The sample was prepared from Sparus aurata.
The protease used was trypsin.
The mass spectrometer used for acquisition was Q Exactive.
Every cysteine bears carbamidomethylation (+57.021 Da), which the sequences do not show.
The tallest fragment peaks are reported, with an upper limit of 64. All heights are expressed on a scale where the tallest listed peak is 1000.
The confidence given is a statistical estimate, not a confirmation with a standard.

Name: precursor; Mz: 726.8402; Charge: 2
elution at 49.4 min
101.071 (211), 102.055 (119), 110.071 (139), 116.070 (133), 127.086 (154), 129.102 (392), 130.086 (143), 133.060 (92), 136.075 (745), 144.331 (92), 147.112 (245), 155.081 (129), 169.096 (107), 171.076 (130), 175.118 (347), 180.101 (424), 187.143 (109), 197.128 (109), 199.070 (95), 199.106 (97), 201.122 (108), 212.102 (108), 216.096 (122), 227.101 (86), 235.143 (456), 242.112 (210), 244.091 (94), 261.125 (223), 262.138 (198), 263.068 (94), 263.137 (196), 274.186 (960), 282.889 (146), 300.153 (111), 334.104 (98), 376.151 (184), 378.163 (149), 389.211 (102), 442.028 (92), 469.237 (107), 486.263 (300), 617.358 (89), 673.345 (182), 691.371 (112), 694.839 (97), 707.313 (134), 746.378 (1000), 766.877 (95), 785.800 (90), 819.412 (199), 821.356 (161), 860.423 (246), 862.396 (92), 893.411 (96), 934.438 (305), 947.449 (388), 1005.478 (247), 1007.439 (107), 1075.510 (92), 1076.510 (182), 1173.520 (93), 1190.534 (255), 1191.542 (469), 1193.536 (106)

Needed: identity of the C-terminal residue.
R (arginine).

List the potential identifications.
VYDQSNPYPDVR, 0.99

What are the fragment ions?
175.12 is y1, 274.19 is y2, 389.21 is y3, 486.26 is y4, 746.38 is y6, 860.42 is y7, 947.45 is y8, 1075.51 is y9, 1190.53 is y10, 263.14 is b2, 378.16 is b3, 469.24 is y4-NH3, 1173.52 is y10-NH3, 235.14 is a2, 212.10 is int. NP, 216.10 is int. QS, 244.09 is int. DQ, 376.15 is int. YPD, 101.07 is Q immonium, 136.08 is Y immonium

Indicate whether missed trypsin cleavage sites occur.
No site was missed.